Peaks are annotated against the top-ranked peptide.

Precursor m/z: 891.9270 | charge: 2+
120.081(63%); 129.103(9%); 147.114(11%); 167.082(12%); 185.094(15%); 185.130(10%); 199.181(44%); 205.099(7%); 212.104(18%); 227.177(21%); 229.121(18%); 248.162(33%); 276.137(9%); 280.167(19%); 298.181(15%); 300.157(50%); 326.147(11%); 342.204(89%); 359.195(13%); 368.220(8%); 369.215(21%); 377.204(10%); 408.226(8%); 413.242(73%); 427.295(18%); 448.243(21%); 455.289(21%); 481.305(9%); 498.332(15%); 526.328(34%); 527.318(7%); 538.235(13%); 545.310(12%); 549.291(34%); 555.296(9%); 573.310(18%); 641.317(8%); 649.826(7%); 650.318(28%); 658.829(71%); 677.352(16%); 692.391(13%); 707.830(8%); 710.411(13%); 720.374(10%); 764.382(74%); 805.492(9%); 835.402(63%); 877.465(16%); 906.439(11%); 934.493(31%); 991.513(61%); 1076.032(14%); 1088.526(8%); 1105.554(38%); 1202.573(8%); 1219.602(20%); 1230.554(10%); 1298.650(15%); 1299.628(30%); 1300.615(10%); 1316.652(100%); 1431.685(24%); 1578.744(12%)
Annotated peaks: 147.114 y1 +K, 248.162 y2 +T, 377.204 y3 +E, 448.243 y4 +A, 549.291 y5 +T, 677.352 y6 +Q, 764.382 y7 +S, 877.465 y8 +L, 934.493 y9 +G, 991.513 y10 +G, 1105.554 y11 +N, 1219.602 y12 +N, 1316.652 y13 +P, 658.829 y13^2, 1431.685 y14 +D, 1578.744 y15 +F, 205.099 b2 +GF, 129.103 y1-H2O, 359.195 y3-H2O, 1088.526 y11-NH3, 1202.573 y12-NH3, 1298.650 y13-H2O, 1299.628 y13-NH3, 649.826 y13-H2O^2, 650.318 y13-NH3^2, 707.830 y14-NH3^2, 212.104 internal-PN, 326.147 internal-PNN, 120.081 immonium F
Putative peptide: GFFDPNNGGLSQTAETK - 99%
PTMs: none
Molecular formula: C77H115N21O28
Monoisotopic mass: 1781.8220 Da
Mass error: +9.8 ppm
Explained intensity: 52%
Bond coverage: 15 of 16
Protein match: Uncharacterized protein (DEACI_0266, A0A8S0X2Z7)
Position in protein: 135-151
Observed mass: 1781.839 Da
Cleavage: one end was not made by the enzyme

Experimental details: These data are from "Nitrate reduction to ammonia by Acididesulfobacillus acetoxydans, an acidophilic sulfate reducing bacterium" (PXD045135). This one is from Acididesulfobacillus acetoxydans. Experimental condition: strain: DSM 29876; material: cells; medium: anoxic basal medium with glycerol and yeast extract; time: mid-exponential phase; treatment: nitrate as electron acceptor (20 mM nitrate). The enzyme used for digestion was trypsin. The instrument was Orbitrap Exploris 480, and the fragmentation method was HCD.